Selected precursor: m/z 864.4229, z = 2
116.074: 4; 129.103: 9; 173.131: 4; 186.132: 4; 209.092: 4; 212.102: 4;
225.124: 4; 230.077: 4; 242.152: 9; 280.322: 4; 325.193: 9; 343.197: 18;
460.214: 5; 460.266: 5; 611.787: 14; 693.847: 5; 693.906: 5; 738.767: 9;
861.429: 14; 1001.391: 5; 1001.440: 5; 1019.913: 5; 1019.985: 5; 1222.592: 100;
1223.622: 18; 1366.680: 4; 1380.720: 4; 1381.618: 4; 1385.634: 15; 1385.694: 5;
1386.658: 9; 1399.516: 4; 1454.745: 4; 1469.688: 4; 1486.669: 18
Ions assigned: {"y8": 861.429, "y11 +PYT": 1222.592, "y11^2": 611.787, "y12 +Y": 1385.634, "b2 +LQ": 242.152, "b3 +T": 343.197, "y13-17": 1469.688, "b2-17": 225.124, "b3-18": 325.193}
Proposed sequence: LQTYPYTGEAMQIGR
How sure: probable
Elemental formula: C76H118N20O24S
Calculated mass: 1726.8349 Da
Precursor mass error: -2.1 ppm
Observed mass: 1726.831 Da
Order not shown by the fragments: L1-Q2, P5-T7, G8-R15

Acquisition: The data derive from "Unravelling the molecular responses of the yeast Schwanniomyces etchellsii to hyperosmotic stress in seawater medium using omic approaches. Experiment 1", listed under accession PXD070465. Conditions of this sample: organism: Schwanniomyces etchellsii; strain: CECT 11406; material: yeast cells. Enzyme used for proteolysis: trypsin. The spectra were recorded on TripleTOF 6600+.